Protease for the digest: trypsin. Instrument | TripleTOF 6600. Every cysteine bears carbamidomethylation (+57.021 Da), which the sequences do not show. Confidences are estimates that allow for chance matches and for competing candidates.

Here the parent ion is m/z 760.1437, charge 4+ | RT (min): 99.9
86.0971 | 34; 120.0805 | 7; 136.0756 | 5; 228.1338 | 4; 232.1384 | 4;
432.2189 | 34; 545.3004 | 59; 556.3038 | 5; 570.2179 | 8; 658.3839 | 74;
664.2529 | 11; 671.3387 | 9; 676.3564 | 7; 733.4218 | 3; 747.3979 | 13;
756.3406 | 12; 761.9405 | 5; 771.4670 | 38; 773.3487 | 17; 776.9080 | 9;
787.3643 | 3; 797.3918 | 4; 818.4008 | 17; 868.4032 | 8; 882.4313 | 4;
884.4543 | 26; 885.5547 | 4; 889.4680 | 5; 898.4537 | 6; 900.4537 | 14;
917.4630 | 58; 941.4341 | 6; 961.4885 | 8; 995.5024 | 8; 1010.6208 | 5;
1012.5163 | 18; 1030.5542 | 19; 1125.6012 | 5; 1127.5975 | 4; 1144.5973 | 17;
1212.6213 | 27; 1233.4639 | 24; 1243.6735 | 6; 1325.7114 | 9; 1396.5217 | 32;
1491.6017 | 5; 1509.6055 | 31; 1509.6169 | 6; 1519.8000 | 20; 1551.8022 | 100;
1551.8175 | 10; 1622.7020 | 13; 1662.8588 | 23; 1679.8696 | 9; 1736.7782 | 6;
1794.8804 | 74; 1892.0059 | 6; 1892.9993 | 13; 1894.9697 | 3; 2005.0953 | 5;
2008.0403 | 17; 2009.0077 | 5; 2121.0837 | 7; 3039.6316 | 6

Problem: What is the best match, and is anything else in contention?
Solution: ISNLQDFVLNVDQPEISLQHATESALR
Match probability: 0.99

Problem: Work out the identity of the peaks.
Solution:
imm. L/I: 86.0971
imm. F: 120.0805
int NL: 228.1338
b5: 556.3038
b6: 671.3387
y6: 676.3564
y7: 747.3979
b7: 818.4008
y8: 884.4543
b8-NH3: 900.4537
b8: 917.4630
y9-NH3: 995.5024
y9: 1012.5163
b9: 1030.5542
y10: 1125.6012
b10: 1144.5973
y11: 1212.6213
b11: 1243.6735
y12: 1325.7114
y14: 1551.8175
y15-NH3: 1662.8588
y15: 1679.8696
y16: 1794.8804
b17-H2O: 1894.9697
b18-NH3: 2009.0077
y19: 2121.0837
Probable co-eluting peptide: TGAGDFDPQNDDYLILLAEGR (3+), giving y2 232.1384, y4 432.2189, y5 545.3004, y6 658.3839, b7 664.2529, y7 771.4670, b12 1233.4639, b13 1396.5217, b14 1509.6055, b15 1622.7020